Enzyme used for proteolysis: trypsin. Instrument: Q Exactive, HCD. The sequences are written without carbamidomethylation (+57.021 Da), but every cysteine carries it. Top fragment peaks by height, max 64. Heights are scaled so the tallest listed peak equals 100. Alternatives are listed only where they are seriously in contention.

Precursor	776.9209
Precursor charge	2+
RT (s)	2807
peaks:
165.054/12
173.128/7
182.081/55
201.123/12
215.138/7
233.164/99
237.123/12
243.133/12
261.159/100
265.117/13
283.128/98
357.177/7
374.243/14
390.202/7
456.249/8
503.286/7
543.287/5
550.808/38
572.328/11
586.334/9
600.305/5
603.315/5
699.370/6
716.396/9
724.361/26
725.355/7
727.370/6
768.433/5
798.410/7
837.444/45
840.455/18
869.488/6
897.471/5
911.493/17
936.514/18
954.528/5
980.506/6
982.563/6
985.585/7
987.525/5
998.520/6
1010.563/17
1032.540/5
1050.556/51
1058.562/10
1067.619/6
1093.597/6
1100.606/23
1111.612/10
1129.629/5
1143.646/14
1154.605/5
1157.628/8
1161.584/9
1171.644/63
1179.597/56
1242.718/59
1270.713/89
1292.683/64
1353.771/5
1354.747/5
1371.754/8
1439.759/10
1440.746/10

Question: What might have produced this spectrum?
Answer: {"IFLENVIRDAVTY": "99%"}

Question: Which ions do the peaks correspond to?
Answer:
173.128 int(VT-CO)
182.081 y1
201.123 int(VT)
215.138 int(LE-CO)
233.164 a2
243.133 int(LE)
261.159 b2
265.117 y2-H2O
283.128 y2
357.177 int(LEN)
374.243 b3
390.202 int(FLE)
503.286 b4
550.808 b9 2+
600.305 b5-NH3
699.370 b6-NH3
716.396 b6
724.361 y6
837.444 y7
936.514 y8
985.585 b8
1032.540 y9-H2O
1050.556 y9
1100.606 b9
1143.646 a10
1161.584 y10-H2O
1171.644 b10
1179.597 y10
1242.718 a11
1270.713 b11
1292.683 y11
1371.754 b12
1439.759 y12

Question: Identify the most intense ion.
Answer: The identity of the m/z 261.159 peak is b2: the first 2 residues (IF), charge 1+.

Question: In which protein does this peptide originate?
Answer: Histone H4 (LOC104249611, A0A1U7Z0C3, Nicotiana sylvestris), residues 61 to 73; the same sequence is also encoded elsewhere (other genes: 7).

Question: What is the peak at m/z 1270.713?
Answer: The signal at m/z 1270.713 corresponds to b11, namely the first 11 residues (IFLENVIRDAV), charge 1+.